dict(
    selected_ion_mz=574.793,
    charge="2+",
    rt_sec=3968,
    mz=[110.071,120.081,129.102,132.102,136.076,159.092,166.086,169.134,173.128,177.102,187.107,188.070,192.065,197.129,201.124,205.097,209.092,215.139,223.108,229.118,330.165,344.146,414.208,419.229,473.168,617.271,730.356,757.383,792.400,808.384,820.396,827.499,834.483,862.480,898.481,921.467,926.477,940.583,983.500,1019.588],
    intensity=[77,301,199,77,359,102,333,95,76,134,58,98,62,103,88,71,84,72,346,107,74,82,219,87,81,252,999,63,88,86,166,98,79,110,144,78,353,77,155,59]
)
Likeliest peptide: M(ox)TRPDLPVGF (0.99)
Molecular formula: C51H81N13O15S; Theoretical neutral mass: 1147.5696 Da; Share of listed intensity explained: 61%; Source protein: Coagulation factor XIII A chain (F13A1, P00488); Residues the ladder does not order: M1-D5
Matched peaks:
166.086: y_1+
223.108: y_2+
419.229: y_4+
617.271: b_5+
730.356: b_6+
414.208: b_7++
926.477: b_8+
983.500: b_9+
205.097: y_2-H2O+
862.480: b_8-CH4SO+
898.481: a_8+
169.134: PV-CO internal
197.129: PV internal
201.124: DL-CO internal
229.118: DL internal
120.081: F immonium

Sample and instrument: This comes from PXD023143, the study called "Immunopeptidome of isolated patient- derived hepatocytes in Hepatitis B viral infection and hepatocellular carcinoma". Sample source (organism): Homo sapiens. Conditions of this sample: extract: HLA-I bound peptides (immunoprecipitation). Enzyme field: none; sample not digested. Acquisition: HCD on Orbitrap Fusion Lumos.